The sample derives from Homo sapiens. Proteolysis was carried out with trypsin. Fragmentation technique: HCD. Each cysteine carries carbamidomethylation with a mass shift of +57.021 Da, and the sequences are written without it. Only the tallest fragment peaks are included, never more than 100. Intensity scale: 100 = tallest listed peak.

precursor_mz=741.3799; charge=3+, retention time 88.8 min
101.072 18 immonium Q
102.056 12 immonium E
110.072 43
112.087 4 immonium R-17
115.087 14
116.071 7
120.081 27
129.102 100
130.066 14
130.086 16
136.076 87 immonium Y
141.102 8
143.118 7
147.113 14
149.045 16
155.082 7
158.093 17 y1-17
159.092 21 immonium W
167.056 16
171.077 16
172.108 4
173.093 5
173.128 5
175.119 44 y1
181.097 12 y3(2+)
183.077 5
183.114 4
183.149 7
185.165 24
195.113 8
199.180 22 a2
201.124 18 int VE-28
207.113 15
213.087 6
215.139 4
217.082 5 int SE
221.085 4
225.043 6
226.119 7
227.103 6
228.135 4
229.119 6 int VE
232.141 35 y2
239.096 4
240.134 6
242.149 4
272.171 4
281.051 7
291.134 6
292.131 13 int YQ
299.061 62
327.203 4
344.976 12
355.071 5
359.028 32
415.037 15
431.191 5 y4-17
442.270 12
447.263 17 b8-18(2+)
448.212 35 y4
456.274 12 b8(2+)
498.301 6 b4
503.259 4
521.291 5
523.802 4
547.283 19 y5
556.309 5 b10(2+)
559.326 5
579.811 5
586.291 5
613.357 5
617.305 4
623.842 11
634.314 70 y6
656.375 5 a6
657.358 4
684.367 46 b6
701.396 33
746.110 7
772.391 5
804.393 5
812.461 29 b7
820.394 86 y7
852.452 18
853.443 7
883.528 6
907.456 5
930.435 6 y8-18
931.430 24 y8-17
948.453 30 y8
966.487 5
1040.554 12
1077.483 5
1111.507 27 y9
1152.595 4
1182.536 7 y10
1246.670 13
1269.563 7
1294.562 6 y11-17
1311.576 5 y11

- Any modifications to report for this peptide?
  Negative.

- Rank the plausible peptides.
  {"LIRDGEKVEAYQWSVSEGR": 0.99}

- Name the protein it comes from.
  Phospholipase A-2-activating protein (PLAA, Q9Y263), residues 355 to 373.